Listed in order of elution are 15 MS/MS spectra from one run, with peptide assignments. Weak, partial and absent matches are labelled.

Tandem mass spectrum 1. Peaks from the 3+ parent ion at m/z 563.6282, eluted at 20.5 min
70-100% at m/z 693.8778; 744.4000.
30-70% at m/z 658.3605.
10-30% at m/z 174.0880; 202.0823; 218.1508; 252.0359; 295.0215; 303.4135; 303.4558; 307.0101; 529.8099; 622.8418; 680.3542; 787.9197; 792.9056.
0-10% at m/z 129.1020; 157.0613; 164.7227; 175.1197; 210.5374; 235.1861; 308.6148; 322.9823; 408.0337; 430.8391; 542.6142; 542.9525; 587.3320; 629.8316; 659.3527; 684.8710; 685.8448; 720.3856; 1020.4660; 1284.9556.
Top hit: NSTAAADEKSRRPASK (prob. 0.90)
PTMs: none
Precursor error: +1.5 ppm
Share of listed intensity explained: 56%
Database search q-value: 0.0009
Protein: Uncharacterized protein, isoform C (Dvir\GJ24067, B4M0B7)
Precursor neutral mass: 1687.863 Da
Explained peaks:
y_9++: 529.8099
y_11++: 622.8418
y_12++: 658.3605
y_13++: 693.8778
y_14++: 744.4000
y_15++: 787.9197
b_2: 202.0823
y_1-H2O: 129.1020
y_13-H2O++: 684.8710
a_2: 174.0880

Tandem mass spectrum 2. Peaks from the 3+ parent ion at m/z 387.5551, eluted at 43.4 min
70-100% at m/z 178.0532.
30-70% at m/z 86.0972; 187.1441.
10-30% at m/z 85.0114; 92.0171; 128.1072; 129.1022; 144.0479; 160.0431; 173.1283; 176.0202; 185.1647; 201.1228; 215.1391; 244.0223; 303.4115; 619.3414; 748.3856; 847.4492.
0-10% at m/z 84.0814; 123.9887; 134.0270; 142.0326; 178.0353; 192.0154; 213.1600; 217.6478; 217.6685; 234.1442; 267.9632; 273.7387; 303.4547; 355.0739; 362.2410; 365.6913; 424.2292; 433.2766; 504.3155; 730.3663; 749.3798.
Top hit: VTIVEDAAKSK (prob. 0.99)
PTMs: none
Precursor error: -1.2 ppm
Share of listed intensity explained: 34%
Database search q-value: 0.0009
Protein: Exosome complex component RRP40 (Dvir\GJ22758, B4LVK2)
Precursor neutral mass: 1159.643 Da
Explained peaks:
y_2: 234.1442
y_3: 362.2410
y_4: 433.2766
y_5: 504.3155
y_6: 619.3414
y_7: 748.3856
y_8: 847.4492
y_8++: 424.2292
b_2: 201.1228
y_1-H2O: 129.1022
y_7-H2O: 730.3663
y_7-H2O++: 365.6913
a_2: 173.1283
Imm-K-NH3: 84.0814
Imm-L/I: 86.0972

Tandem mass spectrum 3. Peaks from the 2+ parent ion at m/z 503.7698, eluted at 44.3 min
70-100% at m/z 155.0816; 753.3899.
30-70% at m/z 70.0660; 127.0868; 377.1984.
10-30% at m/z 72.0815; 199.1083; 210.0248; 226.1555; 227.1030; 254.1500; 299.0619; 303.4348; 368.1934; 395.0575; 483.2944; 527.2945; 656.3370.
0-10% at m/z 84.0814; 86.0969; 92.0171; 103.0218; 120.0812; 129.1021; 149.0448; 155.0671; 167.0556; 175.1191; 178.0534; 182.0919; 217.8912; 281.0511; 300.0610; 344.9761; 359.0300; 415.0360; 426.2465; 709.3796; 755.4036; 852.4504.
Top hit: GPVPETGPPR (prob. 0.99)
PTMs: none
Precursor error: +0.7 ppm
Share of listed intensity explained: 72%
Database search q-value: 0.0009
Protein: SANT domain-containing protein (Dvir\GJ16605, A0A0Q9W733)
Precursor neutral mass: 1005.525 Da
Explained peaks:
y_1: 175.1191
y_4: 426.2465
y_5: 527.2945
y_6: 656.3370
y_7: 753.3899
y_7++: 377.1984
y_8: 852.4504
b_2: 155.0816
b_3: 254.1500
y_7-H2O++: 368.1934
a_2: 127.0868
a_3: 226.1555
int PE-CO: 199.1083
int PE: 227.1030
Imm-P: 70.0660
Imm-V: 72.0815

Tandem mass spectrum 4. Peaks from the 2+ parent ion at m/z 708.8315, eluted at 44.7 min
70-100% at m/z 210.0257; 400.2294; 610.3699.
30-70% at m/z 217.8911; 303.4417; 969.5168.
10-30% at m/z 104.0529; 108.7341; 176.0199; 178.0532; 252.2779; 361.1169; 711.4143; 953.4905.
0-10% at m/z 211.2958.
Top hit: MDNSGNSTPLPQR (prob. 0.90)
PTMs: none
Precursor error: +1.5 ppm
Share of listed intensity explained: 50%
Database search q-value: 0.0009
Precursor neutral mass: 1415.648 Da
Explained peaks:
y_3: 400.2294
y_5: 610.3699
y_6: 711.4143
y_9: 969.5168
b_3: 361.1169
Imm-M: 104.0529

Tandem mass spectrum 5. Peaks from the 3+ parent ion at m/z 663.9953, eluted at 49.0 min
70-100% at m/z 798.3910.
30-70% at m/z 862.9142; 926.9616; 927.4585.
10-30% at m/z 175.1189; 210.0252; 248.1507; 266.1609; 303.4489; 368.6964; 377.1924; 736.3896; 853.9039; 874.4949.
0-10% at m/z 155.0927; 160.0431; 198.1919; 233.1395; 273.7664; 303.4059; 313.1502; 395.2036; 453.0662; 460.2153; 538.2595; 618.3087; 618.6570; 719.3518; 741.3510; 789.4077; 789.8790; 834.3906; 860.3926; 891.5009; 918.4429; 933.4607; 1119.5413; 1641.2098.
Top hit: HKEPNTFWVDNYQRR (prob. 0.90)
PTMs: none
Precursor error: +1.8 ppm
Share of listed intensity explained: 79%
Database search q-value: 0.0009
Protein: Exosome complex component RRP40 (Dvir\GJ22758, B4LVK2)
Precursor neutral mass: 1988.964 Da
Explained peaks:
y_1: 175.1189
y_5: 736.3896
y_5++: 368.6964
y_12++: 798.3910
y_13++: 862.9142
y_14++: 926.9616
y_14+++: 618.3087
b_2: 266.1609
b_3: 395.2036
y_5-NH3: 719.3518
y_6-NH3: 834.3906
y_7-NH3: 933.4607
y_8-NH3: 1119.5413
y_11-NH3++: 741.3510
y_12-NH3++: 789.8790
y_13-H2O++: 853.9039
y_14-NH3++: 918.4429
b_2-H2O: 248.1507
b_3-H2O: 377.1924
int PNT: 313.1502
y_14++ M+1: 927.4585

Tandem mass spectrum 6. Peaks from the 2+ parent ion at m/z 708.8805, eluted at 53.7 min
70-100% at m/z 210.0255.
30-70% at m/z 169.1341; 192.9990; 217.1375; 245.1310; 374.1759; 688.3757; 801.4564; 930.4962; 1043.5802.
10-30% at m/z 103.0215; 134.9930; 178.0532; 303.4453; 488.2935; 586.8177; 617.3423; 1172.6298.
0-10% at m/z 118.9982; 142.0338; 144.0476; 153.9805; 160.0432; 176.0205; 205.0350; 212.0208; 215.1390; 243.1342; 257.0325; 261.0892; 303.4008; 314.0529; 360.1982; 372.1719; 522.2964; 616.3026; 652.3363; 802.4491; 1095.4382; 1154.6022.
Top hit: LMELELAEKQGR (prob. 0.99)
PTMs: none
Precursor error: +1.5 ppm
Share of listed intensity explained: 55%
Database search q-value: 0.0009
Protein: M-phase phosphoprotein 6 (Dvir\GJ16137, B4MDN7)
Precursor neutral mass: 1415.746 Da
Explained peaks:
y_3: 360.1982
y_4: 488.2935
y_5: 617.3423
y_6: 688.3757
y_7: 801.4564
y_8: 930.4962
y_9: 1043.5802
y_9++: 522.2964
y_10: 1172.6298
y_10++: 586.8177
y_11++: 652.3363
b_2: 245.1310
b_3: 374.1759
b_5: 616.3026
y_10-H2O: 1154.6022
a_2: 217.1375
int EL-CO: 215.1390
int EL: 243.1342
int ME: 261.0892

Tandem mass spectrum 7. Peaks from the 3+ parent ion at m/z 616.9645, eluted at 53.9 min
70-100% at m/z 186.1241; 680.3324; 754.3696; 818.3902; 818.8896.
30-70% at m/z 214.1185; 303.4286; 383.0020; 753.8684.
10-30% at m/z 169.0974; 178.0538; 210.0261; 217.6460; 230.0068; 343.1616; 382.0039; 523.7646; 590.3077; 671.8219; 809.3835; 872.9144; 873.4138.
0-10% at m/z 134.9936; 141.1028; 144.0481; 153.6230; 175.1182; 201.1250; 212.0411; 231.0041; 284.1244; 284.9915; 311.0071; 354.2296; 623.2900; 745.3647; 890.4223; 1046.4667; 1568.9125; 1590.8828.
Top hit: NVEFPTDRYHPNFGR (prob. 0.99)
PTMs: none
Precursor error: +0.7 ppm
Share of listed intensity explained: 74%
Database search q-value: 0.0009
Protein: RRM domain-containing protein (Dvir\GJ10904, B4M4A9)
Precursor neutral mass: 1847.872 Da
Explained peaks:
y_1: 175.1182
y_5: 590.3077
y_7: 890.4223
y_8++: 523.7646
y_11++: 680.3324
y_12++: 753.8684
y_13++: 818.3902
b_2: 214.1185
b_3: 343.1616
b_13++: 809.3835
y_7-NH3: 873.4138
y_10-NH3++: 623.2900
y_11-NH3++: 671.8219
y_12-NH3++: 745.3647
a_2: 186.1241
y_12++ M+1: 754.3696
y_13++ M+1: 818.8896

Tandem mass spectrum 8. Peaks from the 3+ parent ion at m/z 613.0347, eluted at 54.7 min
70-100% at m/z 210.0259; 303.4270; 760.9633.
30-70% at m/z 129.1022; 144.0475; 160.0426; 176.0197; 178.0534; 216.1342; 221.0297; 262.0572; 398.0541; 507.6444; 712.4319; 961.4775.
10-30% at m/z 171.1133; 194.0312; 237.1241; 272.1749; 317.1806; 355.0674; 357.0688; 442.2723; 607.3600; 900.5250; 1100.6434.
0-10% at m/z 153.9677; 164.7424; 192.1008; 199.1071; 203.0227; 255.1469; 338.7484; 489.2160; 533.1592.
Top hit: SKTPPLLTVQQIKVER (prob. 0.90)
PTMs: none
Precursor error: -0.6 ppm
Share of listed intensity explained: 26%
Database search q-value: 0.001
Protein: Serine/arginine repetitive matrix protein 2 (Dvir\GJ13409, B4LBE3)
Precursor neutral mass: 1836.082 Da
Explained peaks:
y_7: 900.5250
y_9: 1100.6434
y_10++: 607.3600
y_12++: 712.4319
y_13++: 760.9633
y_13+++: 507.6444
b_2: 216.1342
b_3: 317.1806
b_2-NH3: 199.1071

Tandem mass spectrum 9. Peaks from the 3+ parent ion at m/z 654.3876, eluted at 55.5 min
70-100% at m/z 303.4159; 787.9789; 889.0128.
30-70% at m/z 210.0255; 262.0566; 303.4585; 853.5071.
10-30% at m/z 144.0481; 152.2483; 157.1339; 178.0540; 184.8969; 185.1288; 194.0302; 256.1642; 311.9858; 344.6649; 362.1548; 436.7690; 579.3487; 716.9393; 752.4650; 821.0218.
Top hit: LAAMAAINKRPLATPPGLR (prob. 0.90)
PTMs: none
Precursor error: +0.3 ppm
Share of listed intensity explained: 48%
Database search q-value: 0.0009
Protein: MADF domain-containing protein (Dvir\GJ13939, B4LIE3)
Precursor neutral mass: 1960.141 Da
Explained peaks:
y_13++: 716.9393
y_14++: 752.4650
y_15++: 787.9789
y_16++: 853.5071
y_17++: 889.0128
b_2: 185.1288
b_3: 256.1642
a_2: 157.1339

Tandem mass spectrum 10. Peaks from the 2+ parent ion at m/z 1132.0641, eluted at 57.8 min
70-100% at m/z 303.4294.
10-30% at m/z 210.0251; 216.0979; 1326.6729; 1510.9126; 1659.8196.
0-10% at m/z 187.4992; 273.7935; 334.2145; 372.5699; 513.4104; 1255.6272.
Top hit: SQVAAFDAFAATTTTTTTKDSK (prob. 0.60); or none of these (prob. 0.40)
Precursor neutral mass: 2262.114 Da
Explained peaks:
y_12: 1255.6272
y_13: 1326.6729
y_16: 1659.8196
b_2: 216.0979

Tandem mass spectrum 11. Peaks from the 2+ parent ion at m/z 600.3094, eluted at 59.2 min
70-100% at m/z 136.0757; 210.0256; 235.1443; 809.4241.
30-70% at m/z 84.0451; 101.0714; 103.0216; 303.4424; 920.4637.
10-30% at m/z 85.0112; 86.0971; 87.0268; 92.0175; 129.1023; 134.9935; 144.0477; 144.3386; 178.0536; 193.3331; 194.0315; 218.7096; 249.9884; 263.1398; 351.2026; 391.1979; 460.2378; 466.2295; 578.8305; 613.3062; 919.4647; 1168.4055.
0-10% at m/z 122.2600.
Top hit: YVQPVFDGFK (prob. 0.99)
PTMs: none
Precursor error: +1.7 ppm
Share of listed intensity explained: 58%
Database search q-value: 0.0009
Protein: U5 small nuclear ribonucleoprotein 200 kDa helicase (Dvir\GJ11781, B4LDY9)
Precursor neutral mass: 1198.604 Da
Explained peaks:
y_3: 351.2026
y_4: 466.2295
y_5: 613.3062
y_7: 809.4241
b_2: 263.1398
b_3: 391.1979
y_1-H2O: 129.1023
y_8-H2O: 919.4647
y_8-NH3: 920.4637
y_8-H2O++: 460.2378
a_2: 235.1443
Imm-Q-NH3: 84.0451
Imm-Q: 101.0714
Imm-Y: 136.0757

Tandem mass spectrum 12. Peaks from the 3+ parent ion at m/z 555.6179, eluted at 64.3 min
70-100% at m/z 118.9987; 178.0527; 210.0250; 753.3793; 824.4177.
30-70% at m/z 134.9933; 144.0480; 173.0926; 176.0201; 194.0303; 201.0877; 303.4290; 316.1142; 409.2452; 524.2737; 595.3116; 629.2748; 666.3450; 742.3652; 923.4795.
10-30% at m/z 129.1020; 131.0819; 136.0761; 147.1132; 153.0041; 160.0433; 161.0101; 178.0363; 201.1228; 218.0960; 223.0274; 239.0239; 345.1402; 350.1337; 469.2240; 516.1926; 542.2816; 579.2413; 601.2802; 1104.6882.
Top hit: AEAEDILVASAADYVK (prob. 0.99)
PTMs: none
Precursor error: +0.8 ppm
Share of listed intensity explained: 51%
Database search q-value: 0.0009
Protein: Exosome complex exonuclease RRP44 (Dvir\GJ23805, B4LXN5)
Precursor neutral mass: 1663.832 Da
Explained peaks:
y_1: 147.1132
y_3: 409.2452
y_4: 524.2737
y_5: 595.3116
y_6: 666.3450
y_7: 753.3793
y_8: 824.4177
y_9: 923.4795
b_2: 201.0877
b_5: 516.1926
b_6: 629.2748
b_7: 742.3652
y_1-H2O: 129.1020
a_2: 173.0926
a_6: 601.2802
int AED: 316.1142
int SAAD: 345.1402
int ADY: 350.1337
Imm-Y: 136.0761

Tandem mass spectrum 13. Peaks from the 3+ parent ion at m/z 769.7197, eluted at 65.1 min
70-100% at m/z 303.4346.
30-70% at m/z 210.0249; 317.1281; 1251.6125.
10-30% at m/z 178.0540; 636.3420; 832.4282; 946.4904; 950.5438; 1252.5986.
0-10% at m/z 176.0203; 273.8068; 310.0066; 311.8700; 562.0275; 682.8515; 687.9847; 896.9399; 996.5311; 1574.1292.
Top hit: MGQVVEADILGDEWKGYQLR (prob. 0.90)
PTMs: none
Precursor error: +0.3 ppm
Share of listed intensity explained: 39%
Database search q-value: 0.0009
Protein: 40S ribosomal protein S6 (Dvir\GJ15976, B4MAT3)
Precursor neutral mass: 2306.137 Da
Explained peaks:
y_5: 636.3420
y_10: 1251.6125
y_11++: 682.8515
y_14++: 832.4282
y_15++: 896.9399
y_16++: 946.4904
b_3: 317.1281

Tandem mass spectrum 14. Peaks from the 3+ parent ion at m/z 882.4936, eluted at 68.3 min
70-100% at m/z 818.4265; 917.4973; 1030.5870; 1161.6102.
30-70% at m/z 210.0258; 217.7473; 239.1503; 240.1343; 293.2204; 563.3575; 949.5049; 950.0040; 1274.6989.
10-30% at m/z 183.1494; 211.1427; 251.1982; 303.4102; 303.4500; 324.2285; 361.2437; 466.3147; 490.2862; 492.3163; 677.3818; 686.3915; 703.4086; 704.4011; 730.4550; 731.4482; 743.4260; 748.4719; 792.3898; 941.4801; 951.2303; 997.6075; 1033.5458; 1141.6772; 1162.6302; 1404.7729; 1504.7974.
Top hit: QKPLLPAPPAQTELMLVDNVETLK (prob. 0.90)
PTMs: none
Precursor error: +3.0 ppm
Share of listed intensity explained: 71%
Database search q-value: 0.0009
Protein: Exosome complex component 10 homolog (Dvir\GJ23053, B4M173)
Precursor neutral mass: 2644.459 Da
Explained peaks:
y_3: 361.2437
y_4: 490.2862
y_6: 703.4086
y_7: 818.4265
y_8: 917.4973
y_9: 1030.5870
y_10: 1161.6102
y_11: 1274.6989
y_13: 1504.7974
y_17++: 949.5049
y_19++: 1033.5458
b_7: 748.4719
b_11: 1141.6772
b_13++: 686.3915
b_2-H2O: 239.1503
b_2-NH3: 240.1343
b_5-NH3: 563.3575
b_7-H2O: 730.4550
b_7-NH3: 731.4482
b_13-H2O++: 677.3818
int PL-CO: 183.1494
int PL: 211.1427
int PLL: 324.2285
int PLLPA: 492.3163
y_17++ M+1: 950.0040

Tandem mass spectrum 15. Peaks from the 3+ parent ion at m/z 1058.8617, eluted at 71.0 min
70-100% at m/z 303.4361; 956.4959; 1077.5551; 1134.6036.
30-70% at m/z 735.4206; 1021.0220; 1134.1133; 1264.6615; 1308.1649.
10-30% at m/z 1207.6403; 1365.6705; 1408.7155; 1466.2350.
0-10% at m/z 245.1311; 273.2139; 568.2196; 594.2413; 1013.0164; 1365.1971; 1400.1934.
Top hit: MLNSNSNFIIEPSYSIC[Carbamidomethyl]AGLIDGRLSFR (prob. 0.90)
PTMs: carbamidomethylation on C17
Precursor error: -0.2 ppm
Share of listed intensity explained: 65%
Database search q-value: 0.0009
Protein: M-phase phosphoprotein 6 (Dvir\GJ16137, B4MDN7)
Precursor neutral mass: 3173.563 Da
Explained peaks:
y_6: 735.4206
y_17++: 956.4959
y_18++: 1021.0220
y_19++: 1077.5551
y_20++: 1134.1133
y_21++: 1207.6403
y_22++: 1264.6615
y_23++: 1308.1649
y_24++: 1365.1971
y_25++: 1408.7155
b_2: 245.1311
y_25-NH3++: 1400.1934

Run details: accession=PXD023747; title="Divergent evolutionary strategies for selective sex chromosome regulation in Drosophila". Sample species: Drosophila virilis. The sample: treatment: FLAG-only control pull-down; extract: anti-FLAG affinity purification, on-bead tryptic digest. Protease: trypsin. MS2 spectra: HCD, acquired on Q Exactive HF.